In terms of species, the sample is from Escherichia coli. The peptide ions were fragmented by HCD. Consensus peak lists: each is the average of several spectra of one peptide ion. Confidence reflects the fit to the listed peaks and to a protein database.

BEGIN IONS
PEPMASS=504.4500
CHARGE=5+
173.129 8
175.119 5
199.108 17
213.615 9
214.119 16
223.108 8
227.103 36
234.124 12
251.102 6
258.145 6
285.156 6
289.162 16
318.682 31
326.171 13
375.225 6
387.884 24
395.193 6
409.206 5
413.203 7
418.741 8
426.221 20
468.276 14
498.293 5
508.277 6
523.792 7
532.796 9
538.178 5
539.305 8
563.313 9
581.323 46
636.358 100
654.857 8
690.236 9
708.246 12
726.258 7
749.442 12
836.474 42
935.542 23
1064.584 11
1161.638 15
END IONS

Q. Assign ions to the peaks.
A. 175.12 = y1; 199.11 = int PE-CO; 213.62 = y4^2+; 214.12 = int VN; 223.11 = a2; 227.10 = int PE; 251.10 = b2; 258.15 = int SAV; 285.16 = int AVN; 289.16 = y3; 318.68 = y6^2+; 326.17 = int PEV; 375.23 = y7^2+; 387.88 = y11^3+; 413.20 = int PEVS; 418.74 = y8^2+; 426.22 = y4; 468.28 = y9^2+; 523.79 = y10-H2O^2+; 532.80 = y10^2+; 538.18 = b5; 539.31 = y5; 581.32 = y11^2+; 636.36 = y6; 654.86 = y12^2+; 708.25 = b7-H2O; 726.26 = b7; 749.44 = y7; 836.47 = y8; 935.54 = y9; 1064.58 = y10; 1161.64 = y11

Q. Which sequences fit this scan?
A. YSDN[Deamidated]GSTLSAVNFPEVSLPLHGGR (0.99)

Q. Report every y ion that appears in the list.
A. y1, y3, y4, y5, y6, y7, y8, y9, y10, y11 and y12.

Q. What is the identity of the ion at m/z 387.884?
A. Ion y11^3+ is the peak at m/z 387.884: the last 11 residues (PEVSLPLHGGR), charge 3+.

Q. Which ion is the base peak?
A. Assignment for m/z 636.358: y6, i.e. the last 6 residues (PLHGGR), charge 1+.